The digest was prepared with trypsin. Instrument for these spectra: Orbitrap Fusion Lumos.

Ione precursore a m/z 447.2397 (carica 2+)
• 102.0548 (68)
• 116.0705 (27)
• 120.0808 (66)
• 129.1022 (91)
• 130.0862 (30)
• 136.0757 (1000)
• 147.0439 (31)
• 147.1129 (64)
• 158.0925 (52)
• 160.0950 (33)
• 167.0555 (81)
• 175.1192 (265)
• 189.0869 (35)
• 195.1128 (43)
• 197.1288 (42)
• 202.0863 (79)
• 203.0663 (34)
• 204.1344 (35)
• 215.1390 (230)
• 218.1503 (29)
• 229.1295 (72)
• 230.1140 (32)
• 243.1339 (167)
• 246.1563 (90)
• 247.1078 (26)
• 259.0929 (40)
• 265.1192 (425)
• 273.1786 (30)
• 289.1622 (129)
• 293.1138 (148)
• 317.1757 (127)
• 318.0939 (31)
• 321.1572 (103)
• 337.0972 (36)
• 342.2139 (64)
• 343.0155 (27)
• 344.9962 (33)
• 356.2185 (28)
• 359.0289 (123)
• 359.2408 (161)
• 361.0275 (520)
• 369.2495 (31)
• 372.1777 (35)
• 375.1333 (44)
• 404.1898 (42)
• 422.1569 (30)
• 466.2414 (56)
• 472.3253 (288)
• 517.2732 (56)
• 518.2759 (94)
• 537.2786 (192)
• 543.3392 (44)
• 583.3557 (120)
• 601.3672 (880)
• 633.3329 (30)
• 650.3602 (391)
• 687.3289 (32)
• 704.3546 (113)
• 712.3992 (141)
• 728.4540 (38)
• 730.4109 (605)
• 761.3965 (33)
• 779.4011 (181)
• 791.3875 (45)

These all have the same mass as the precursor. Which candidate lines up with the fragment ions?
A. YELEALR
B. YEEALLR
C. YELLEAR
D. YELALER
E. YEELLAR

Best fit: E
Ion types: b and y; matched: 5 for A, 6 for B, 5 for C, 4 for D and 8 for E.

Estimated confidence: 0.99
Annotation: immonium Y (136.0757), y5 (601.3672), y6 (730.4109), a2 (265.1192), y4 (472.3253), y1 (175.1192), internal EL-CO (215.1390), internal EL (243.1339), y3 (359.2408), b2 (293.1138), y6-H2O (712.3992), y5-H2O (583.3557), y2 (246.1563), y2-NH3 (229.1295), immonium E (102.0548), y3-NH3 (342.2139), y1-NH3 (158.0925), internal EE (259.0929), internal EEL (372.1777), b3 (422.1569), internal ELL (356.2185)